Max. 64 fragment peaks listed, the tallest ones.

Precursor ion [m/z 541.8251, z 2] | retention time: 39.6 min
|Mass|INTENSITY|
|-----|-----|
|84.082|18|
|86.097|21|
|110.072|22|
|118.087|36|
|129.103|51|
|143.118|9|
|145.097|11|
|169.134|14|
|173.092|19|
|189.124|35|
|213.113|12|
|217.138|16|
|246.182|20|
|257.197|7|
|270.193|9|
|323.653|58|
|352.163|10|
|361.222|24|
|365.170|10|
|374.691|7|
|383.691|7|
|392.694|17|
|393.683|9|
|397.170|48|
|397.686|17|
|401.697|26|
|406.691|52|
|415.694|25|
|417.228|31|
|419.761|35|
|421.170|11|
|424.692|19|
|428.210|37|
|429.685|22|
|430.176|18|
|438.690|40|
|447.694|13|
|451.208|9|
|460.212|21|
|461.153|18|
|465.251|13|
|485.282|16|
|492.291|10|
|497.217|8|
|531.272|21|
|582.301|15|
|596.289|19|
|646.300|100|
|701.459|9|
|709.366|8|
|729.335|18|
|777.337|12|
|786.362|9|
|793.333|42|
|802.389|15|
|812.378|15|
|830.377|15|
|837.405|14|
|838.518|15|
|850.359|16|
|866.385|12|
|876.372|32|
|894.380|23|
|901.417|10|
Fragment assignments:
ion	m/z
immonium K-NH3	84.082
immonium L/I	86.097
immonium H	110.072
y1	118.087
a2	217.138
y2	246.182
y7^2+	419.761
y8^2+	485.282
b4	497.217
b5	596.289
y6	701.459
b6	709.366
y7	838.518
Top hit: IMHDVIKKV
How sure: very strong, 99%
Chemical formula: C49H87N13O12S
Theoretical neutral mass: 1081.6318 Da
Share of listed intensity explained: 18%
Bond coverage: 8 of 8
Protein's organism: Homo sapiens
Measured neutral mass: 1081.636 Da

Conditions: Taxonomy: Homo sapiens. Conditions of this sample: extract: MHC class I immunoprecipitated peptides. Enzyme: none (no digestion step). Acquisition was done on orbitrap.